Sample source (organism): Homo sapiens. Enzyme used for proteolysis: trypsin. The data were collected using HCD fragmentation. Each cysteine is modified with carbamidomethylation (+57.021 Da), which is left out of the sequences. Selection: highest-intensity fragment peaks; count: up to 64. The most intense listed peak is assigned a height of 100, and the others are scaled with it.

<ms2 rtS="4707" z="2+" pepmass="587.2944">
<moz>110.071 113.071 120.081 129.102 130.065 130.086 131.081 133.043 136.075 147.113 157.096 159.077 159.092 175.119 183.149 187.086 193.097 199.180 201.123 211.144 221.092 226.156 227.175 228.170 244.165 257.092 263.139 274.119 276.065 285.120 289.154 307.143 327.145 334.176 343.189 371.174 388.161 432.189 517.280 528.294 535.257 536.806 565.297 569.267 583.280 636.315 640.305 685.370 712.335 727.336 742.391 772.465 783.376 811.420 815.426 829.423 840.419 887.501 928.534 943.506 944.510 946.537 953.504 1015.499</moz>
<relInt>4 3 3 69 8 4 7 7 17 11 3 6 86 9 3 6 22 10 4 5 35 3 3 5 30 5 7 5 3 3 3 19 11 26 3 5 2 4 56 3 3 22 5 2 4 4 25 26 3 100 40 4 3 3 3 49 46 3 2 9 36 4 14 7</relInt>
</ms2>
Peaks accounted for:
  147.113 y1+
  307.143 y2+
  517.280 y4+
  685.370 y6+
  343.189 y6++
  742.391 y7+
  829.423 y8+
  1015.499 y9+
  159.077 b2+
  432.189 b4+
  129.102 y1-H2O+
  130.086 y1-NH3+
  811.420 y8-H2O+
  327.145 b3-H2O+
  131.081 a2+
  371.174 internal-PLC
  133.043 immonium C(cam)
  159.092 immonium W
Interpretation: GTWSGPAPLCK
Estimated confidence: 0.90
Elemental formula: C52H80N14O15S
Calculated monoisotopic mass: 1172.5648 Da
Precursor error: +8.0 ppm
Backbone bonds with an ion: 7 of 10
Protein match: Complement receptor type 2 (CR2, P20023)
Position in protein: 584-594
Measured neutral mass: 1172.574 Da